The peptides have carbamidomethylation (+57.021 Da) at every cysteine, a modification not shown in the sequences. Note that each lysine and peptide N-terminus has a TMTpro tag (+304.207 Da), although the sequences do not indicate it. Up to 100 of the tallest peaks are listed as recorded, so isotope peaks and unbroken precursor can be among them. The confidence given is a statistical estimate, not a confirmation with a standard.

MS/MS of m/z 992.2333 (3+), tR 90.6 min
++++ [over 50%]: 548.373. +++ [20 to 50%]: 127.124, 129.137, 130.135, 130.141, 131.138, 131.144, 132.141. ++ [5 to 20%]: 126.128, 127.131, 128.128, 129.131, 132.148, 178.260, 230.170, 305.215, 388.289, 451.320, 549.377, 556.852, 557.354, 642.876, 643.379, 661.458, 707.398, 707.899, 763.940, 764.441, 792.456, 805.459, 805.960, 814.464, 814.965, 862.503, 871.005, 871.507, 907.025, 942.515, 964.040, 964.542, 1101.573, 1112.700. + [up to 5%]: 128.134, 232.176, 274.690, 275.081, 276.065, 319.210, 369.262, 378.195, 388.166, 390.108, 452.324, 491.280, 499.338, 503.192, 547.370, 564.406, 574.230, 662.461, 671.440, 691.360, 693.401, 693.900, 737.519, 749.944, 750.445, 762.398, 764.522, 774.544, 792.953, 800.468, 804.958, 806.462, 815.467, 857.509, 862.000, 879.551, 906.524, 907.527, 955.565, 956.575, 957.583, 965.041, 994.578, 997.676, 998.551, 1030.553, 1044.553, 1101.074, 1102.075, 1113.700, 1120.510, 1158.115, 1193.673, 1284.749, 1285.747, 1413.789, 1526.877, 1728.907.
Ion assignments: y1 +K = 451.320; y2 +P = 548.373; y2^2 = 274.690; y3 +L = 661.458; y4 +L = 774.544; b1 +K = 737.519; b1^2 = 369.262; b3 +FL = 997.676; b3^2 = 499.338; b4 +D = 1112.700; b4^2 = 556.852; b6 +GD = 1284.749; b6^2 = 642.876; b7 +E = 1413.789; b7^2 = 707.398; b8 +L = 1526.877; b8^2 = 763.940; b9^2 +T = 814.464; b10^2 +L = 871.005; b11^2 +A = 906.524; b12^2 +D = 964.040; b14^2 +CN = 1101.074; b9-H2O^2 = 805.459; b10-H2O^2 = 862.000; CN internal = 275.081; DC internal = 276.065; CNL internal = 388.166; DCN internal = 390.108; DCNL internal = 503.192; whole tag = 305.215; reporter = 126.128; reporter = 127.124; reporter = 127.131; reporter = 128.128; reporter = 128.134; reporter = 129.131; reporter = 129.137; reporter = 130.135; reporter = 130.141; reporter = 131.138; reporter = 131.144; reporter = 132.141; reporter = 132.148; y1 13C = 452.324; y2 13C = 549.377; b4^2 13C = 557.354; b6^2 13C = 643.379; y3 13C = 662.461; b7^2 13C = 707.899; b8^2 13C = 764.441; b9-H2O^2 13C = 805.960; b9-H2O^2 13C2 = 806.462; b9^2 13C = 814.965; b9^2 13C2 = 815.467; b10-H2O^2 13C = 862.503; b10^2 13C = 871.507; b11^2 13C = 907.025; b11^2 13C2 = 907.527; b12^2 13C = 964.542; b12^2 13C2 = 965.041; b14^2 13C = 1101.573; b14^2 13C2 = 1102.075; b4 13C = 1113.700; b6 13C = 1285.747
Assignment: KFLDGDELTLADCNLLPK - confident, 99%
Error: +3.8 ppm
Share of listed intensity explained: 85%
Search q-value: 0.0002
Neutral mass: 2973.678 Da

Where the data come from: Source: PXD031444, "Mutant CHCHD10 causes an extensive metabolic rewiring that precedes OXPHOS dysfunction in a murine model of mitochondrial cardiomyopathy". The sample was obtained from Mus musculus. Sample conditions: material: heart. The enzyme used for digestion was trypsin. MS/MS on Orbitrap Fusion Lumos, fragmentation by HCD.